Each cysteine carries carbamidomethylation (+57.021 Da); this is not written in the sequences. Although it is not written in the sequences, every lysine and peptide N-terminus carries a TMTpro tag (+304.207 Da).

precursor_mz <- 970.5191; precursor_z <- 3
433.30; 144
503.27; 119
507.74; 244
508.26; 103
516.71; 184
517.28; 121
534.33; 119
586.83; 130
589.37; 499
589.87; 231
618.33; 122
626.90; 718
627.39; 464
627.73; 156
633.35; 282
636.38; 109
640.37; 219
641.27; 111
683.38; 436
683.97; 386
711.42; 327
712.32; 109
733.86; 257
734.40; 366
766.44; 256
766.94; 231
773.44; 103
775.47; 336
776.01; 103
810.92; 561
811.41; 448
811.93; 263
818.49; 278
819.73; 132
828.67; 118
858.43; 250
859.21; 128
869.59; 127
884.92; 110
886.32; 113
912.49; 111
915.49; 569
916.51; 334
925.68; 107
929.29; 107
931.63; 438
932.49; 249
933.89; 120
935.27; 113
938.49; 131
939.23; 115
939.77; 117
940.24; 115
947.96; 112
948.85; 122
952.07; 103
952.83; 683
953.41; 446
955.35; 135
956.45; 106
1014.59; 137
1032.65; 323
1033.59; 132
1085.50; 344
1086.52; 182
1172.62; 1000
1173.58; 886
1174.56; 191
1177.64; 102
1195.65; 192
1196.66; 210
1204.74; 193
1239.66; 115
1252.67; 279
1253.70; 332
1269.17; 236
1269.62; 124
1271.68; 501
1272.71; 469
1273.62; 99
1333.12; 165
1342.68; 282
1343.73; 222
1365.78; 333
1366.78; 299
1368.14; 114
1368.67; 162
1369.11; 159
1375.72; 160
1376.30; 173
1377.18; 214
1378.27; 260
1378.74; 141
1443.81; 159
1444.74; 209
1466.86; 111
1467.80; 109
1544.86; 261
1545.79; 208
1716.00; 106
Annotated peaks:
503.27: y4
640.37: y5
711.42: y6
858.43: y7
915.49: y8
1085.50: y10
1172.62: y11
586.83: y11++
1271.68: y12
636.38: y12++
1342.68: y13
1443.81: y14
1544.86: y15
939.77: y18++
433.30: b1
534.33: b2
633.35: b3
818.49: b5
931.63: b6
1032.65: b7
1252.67: b9
1365.78: b10
1466.86: b11
869.59: b14++
1269.17: b22++
1014.59: b7-H2O
1177.64: b8-H2O
775.47: b12-H2O++
810.92: b13-H2O++
626.90: y18+++ or b9++
641.27: y5 isotope
712.32: y6 isotope
916.51: y8 isotope
932.49: b6 isotope
1033.59: b7 isotope
1086.52: y10 isotope
1173.58: y11 isotope
1272.71: y12 isotope
1343.73: y13 isotope
1366.78: b10 isotope
1467.80: b11 isotope
1545.79: y15 isotope
Assignment: QTVGQLTYGITTAVSLGGFAHEQAR
ID confidence: very strong
Could also be: -
Mods: only the fixed ones | Formula: C122[13C]7H206N34[15N]2O40 | Monoisotopic mass: 2908.5368 Da | Mass error: -0.4 ppm | Backbone bonds with an ion: 19 of 24 | Source protein: TolB protein (KY5_0227c, A0A291Q171) | Residues: 717-741 | Measured neutral mass: 2908.535 Da

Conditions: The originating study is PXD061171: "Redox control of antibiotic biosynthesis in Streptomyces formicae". Sampled organism(s): Streptomyces formicae. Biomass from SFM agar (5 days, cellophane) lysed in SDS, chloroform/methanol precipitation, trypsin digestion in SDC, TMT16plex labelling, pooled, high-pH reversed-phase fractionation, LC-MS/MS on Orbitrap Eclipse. For digestion, trypsin was used. Note that the data were acquired on Orbitrap Eclipse with CID fragmentation. Fragment masses are of low resolution, good to about 0.5 m/z.